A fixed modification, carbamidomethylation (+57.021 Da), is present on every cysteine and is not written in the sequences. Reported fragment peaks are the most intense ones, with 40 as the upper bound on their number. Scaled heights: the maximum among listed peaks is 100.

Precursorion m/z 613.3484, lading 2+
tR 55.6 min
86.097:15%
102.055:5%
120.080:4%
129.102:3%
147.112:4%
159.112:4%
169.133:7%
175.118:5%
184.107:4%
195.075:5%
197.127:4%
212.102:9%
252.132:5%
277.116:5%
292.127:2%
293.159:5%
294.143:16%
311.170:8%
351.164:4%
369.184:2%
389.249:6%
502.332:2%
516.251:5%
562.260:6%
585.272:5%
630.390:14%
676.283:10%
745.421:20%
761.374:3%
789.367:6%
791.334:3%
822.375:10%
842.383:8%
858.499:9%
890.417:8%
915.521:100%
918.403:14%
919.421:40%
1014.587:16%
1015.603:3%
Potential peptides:
1) NPVGLDQLTIR (99%)
Calculated monoisotopic mass: 1224.6826 Da
Error: -0.3 ppm
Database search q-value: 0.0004
Protein match: Small nuclear ribonucleoprotein Sm D1 (GSPATT00020272001, A0DU83)
Position in protein: 51-61
Organism: Paramecium tetraurelia
Measured neutral mass: 1224.682 Da
Stretches of unproven order: N1-P2, T9-I10
Peak assignments:
m/z 175.118: y1+
m/z 389.249: y3+
m/z 502.332: y4+
m/z 630.390: y5+
m/z 745.421: y6+
m/z 858.499: y7+
m/z 915.521: y8+
m/z 1014.587: y9+
m/z 212.102: b2+
m/z 311.170: b3+
m/z 195.075: b2-NH3+
m/z 293.159: b3-H2O+
m/z 294.143: b3-NH3+
m/z 351.164: b4-NH3+
m/z 184.107: a2+
m/z 169.133: internal PV-CO
m/z 197.127: internal PV
m/z 86.097: L/I immonium

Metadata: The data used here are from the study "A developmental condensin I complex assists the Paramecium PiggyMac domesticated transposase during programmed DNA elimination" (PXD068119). The biological source of the sample is Paramecium tetraurelia. Protease for the digest: trypsin. The instrument used was timsTOF Pro 2.